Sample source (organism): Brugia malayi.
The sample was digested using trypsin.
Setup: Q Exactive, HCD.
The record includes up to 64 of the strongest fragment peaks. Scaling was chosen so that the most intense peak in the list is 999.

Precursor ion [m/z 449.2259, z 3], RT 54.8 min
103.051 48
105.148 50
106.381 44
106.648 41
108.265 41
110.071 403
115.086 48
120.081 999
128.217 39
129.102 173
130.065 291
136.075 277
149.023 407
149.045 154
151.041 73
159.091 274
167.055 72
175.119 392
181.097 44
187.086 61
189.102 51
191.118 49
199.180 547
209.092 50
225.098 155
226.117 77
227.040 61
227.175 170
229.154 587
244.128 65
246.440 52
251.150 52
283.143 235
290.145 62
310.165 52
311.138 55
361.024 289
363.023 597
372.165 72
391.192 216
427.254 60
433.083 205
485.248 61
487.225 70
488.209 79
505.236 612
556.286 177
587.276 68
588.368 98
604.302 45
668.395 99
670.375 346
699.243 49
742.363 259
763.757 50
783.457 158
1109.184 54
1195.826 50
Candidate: FSHLAWVNTDR
P(correct): 0.99
Modifications: none | Elemental formula: C61H88N18O17 | Bonds covered: 8 of 10 | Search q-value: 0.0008 | Observed mass: 1344.656 Da | Residues whose order the peaks leave open: F1-H3
Labelled peaks: imm. F (120.08); y4 (505.24); imm. H (110.07); y1 (175.12); imm. W (159.09); b6 (742.36); y3 (391.19); b5 (556.29); y4-NH3 (488.21); b3 (372.17); y4-H2O (487.23); y5-NH3 (587.28); y2 (290.15); b4 (485.25); y5 (604.30)